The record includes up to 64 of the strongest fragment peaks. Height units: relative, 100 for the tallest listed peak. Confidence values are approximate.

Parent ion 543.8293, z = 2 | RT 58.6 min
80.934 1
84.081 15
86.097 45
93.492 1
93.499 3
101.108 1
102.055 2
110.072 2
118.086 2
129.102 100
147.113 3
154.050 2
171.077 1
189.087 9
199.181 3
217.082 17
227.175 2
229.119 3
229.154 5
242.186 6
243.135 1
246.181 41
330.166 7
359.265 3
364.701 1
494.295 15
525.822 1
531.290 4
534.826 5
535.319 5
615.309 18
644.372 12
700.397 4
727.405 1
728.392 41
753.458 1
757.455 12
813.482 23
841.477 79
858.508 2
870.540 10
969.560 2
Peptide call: REVTELIKV (99%)
Backbone bonds with an ion: 4 of 8 | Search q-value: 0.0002 | Protein match: Transcription initiation factor IIA subunit 2 (GTF2A2, P52657) | Protein positions: 82-90
Interpreted peaks:
84.081: Imm-K-NH3
86.097: Imm-L/I
101.108: Imm-K
102.055: Imm-E
118.086: y_1
199.181: int(LI-CO)
227.175: int(LI)
229.119: int(EV)
229.154: y_2-NH3
242.186: int(IK)
243.135: int(EL)
246.181: y_2
330.166: int(EVT)
359.265: y_3
364.701: b_6²⁺
534.826: precursor-H2O²⁺
535.319: precursor-NH3²⁺
615.309: b_5
700.397: a_6
728.392: b_6
813.482: a_7
841.477: b_7

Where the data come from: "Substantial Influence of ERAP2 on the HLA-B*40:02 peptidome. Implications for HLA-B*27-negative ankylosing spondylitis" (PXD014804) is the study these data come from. Sample organism: Homo sapiens. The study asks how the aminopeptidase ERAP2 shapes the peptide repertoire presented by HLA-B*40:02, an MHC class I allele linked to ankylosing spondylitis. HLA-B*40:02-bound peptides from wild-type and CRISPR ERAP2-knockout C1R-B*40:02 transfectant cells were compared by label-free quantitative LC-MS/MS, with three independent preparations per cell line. Conditions of this sample: strain: HMy2.C1R transfected with HLA-B*40:02; material: B lymphoblastoid cells; extract: HLA class I-bound peptides (W6/32 immunoaffinity, acid elution). Digestion: none; peptides measured without protease treatment. Spectra were recorded on Q Exactive using HCD fragmentation.